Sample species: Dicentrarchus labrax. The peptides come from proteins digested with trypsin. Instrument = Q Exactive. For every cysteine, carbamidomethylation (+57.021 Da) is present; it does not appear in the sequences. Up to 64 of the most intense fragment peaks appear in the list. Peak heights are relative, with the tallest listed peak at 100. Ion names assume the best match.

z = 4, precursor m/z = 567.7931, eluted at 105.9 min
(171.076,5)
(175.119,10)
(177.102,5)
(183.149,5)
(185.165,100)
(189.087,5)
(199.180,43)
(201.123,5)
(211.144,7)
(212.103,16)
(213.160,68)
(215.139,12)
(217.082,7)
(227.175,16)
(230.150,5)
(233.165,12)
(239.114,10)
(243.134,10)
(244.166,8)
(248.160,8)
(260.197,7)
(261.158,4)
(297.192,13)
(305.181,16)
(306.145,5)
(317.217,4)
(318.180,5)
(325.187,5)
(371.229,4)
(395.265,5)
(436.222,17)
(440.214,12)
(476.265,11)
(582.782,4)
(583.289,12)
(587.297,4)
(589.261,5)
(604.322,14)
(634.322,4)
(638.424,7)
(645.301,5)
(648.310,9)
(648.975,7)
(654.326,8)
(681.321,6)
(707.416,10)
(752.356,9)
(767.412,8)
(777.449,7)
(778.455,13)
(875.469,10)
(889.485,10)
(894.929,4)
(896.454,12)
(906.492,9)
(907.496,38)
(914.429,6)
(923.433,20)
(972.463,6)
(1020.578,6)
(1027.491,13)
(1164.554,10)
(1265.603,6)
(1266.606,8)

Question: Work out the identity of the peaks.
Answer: y2 +TK = 248.160, y3 +G = 305.181, y4 +M = 436.222, y5 +F = 583.289, y6 +A = 654.326, y7 +L = 767.412, y8 +E = 896.454, y9 +M = 1027.491, y10 +H = 1164.554, y10 2+ = 582.782, y11 +T = 1265.603, y13 2+ +TH = 752.356, y16 2+ +GID = 894.929, y17 2+ +G = 923.433, y18 3+ +P = 648.310, b2 +LV = 213.160, y2-H2O = 230.150, y8-NH3 2+ = 440.214, y17-H2O 2+ = 914.429, a2 = 185.165, int. IP-CO = 183.149, int. DT-CO = 189.087, int. IP = 211.144, int. PGG = 212.103, int. EL-CO = 215.139, int. DT = 217.082, int. TH = 239.114, int. EL = 243.134, int. IPGG = 325.187, y11 M+1 = 1266.606

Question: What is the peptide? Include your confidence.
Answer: LVIPGGIDTHTHMELAFMGTK 0.99

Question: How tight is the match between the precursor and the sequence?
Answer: Theory gives m/z 567.7933; the error is then -0.4 ppm.